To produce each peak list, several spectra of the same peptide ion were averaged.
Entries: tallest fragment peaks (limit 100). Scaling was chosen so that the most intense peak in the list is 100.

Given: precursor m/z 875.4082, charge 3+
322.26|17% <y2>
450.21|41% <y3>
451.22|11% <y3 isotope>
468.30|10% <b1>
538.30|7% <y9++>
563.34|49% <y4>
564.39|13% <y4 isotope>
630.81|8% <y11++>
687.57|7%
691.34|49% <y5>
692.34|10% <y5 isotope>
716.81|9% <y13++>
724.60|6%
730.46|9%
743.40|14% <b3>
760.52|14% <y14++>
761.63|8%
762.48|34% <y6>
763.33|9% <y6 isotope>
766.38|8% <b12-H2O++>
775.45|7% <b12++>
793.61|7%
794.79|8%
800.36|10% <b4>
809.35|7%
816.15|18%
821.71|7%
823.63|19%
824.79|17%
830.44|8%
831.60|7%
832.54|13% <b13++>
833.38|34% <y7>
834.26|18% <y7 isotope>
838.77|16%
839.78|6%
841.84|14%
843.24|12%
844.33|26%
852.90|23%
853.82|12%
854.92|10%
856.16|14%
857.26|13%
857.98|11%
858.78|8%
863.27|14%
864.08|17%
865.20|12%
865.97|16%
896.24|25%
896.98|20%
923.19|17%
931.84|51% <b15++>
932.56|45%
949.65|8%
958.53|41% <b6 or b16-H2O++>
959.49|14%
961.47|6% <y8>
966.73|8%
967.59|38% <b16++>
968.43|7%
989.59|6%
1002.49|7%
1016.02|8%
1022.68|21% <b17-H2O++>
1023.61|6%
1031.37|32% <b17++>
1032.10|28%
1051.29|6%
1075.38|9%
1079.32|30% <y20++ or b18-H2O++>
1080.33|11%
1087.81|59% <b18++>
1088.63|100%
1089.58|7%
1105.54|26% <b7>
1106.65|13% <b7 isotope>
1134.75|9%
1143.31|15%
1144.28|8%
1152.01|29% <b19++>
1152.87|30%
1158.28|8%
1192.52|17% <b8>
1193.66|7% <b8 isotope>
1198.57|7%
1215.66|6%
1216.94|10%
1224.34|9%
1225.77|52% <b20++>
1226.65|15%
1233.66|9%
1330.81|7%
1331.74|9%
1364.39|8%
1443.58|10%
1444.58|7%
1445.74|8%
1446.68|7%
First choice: [iTRAQ8plex]-YC[Carbamidomethyl]DGASFSGDGQNQAAQLQFR
Certainty: 99%
Also possible: -
PTMs: an iTRAQ 8-plex tag on the N-terminus and carbamidomethylation on C2; Monoisotopic mass: 2623.2028 Da; Intensity explained: 48%; Bond coverage: 15 of 20; Protein's organism: Arabidopsis thaliana; Order not shown by the fragments: C2-D3, A5-F7, G9-D10, G11-Q12

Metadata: Species of origin: Arabidopsis thaliana. Fragmentation used: CID. Fragment tolerance: 0.5 m/z.